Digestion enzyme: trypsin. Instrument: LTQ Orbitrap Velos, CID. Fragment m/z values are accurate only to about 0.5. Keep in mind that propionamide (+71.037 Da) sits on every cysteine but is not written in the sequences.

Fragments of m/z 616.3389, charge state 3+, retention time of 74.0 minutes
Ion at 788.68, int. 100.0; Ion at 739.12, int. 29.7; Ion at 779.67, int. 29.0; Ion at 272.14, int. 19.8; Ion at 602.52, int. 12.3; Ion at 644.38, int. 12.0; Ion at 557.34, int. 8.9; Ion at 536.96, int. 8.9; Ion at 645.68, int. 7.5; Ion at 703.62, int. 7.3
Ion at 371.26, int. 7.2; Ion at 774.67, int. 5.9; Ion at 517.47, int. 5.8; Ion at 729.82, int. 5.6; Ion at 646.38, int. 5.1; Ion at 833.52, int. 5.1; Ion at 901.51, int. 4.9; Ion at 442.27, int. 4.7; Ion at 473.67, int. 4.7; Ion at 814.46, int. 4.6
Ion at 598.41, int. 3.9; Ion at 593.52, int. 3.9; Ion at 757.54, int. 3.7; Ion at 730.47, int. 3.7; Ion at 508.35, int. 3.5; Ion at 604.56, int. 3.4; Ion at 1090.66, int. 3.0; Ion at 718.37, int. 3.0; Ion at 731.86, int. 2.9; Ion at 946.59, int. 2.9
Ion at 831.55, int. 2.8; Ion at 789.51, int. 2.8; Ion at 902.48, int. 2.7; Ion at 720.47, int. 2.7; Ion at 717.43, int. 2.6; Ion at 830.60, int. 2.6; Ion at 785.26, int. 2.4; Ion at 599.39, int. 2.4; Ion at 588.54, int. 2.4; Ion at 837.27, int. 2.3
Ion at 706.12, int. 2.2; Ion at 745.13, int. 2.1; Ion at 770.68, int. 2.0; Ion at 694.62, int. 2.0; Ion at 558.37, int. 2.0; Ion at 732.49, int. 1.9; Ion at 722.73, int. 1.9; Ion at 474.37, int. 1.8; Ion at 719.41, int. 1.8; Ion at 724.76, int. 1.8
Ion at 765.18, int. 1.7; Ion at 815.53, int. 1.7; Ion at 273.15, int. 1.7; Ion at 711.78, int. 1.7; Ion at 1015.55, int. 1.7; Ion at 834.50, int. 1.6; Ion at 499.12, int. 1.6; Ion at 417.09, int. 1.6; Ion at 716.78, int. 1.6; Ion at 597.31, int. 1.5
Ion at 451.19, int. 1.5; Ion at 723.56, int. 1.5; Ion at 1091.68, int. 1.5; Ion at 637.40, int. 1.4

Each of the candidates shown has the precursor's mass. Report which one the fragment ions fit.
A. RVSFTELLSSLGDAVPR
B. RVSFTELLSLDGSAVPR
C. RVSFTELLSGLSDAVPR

Candidate C, RVSFTELLSGLSDAVPR. The b and y ions that match come to 18 for A, 16 for B and 22 for C.

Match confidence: secure, 99%
Peaks accounted for: {"y2": 272.14, "y3": 371.26, "y4": 442.27, "b9²⁺": 517.47, "b10-H2O²⁺": 536.96, "y5": 557.34, "y5 iso1": 558.37, "b11²⁺": 602.52, "y6": 644.38, "b6": 720.47, "b14²⁺": 739.12, "y7": 757.54, "b15-H2O²⁺": 779.67, "b15²⁺": 788.68, "y8": 814.46, "y8 iso1": 815.53, "b7": 833.52, "b7 iso1": 834.50, "y9": 901.51, "y9 iso1": 902.48, "b8": 946.59, "b10": 1090.66, "b10 iso1": 1091.68}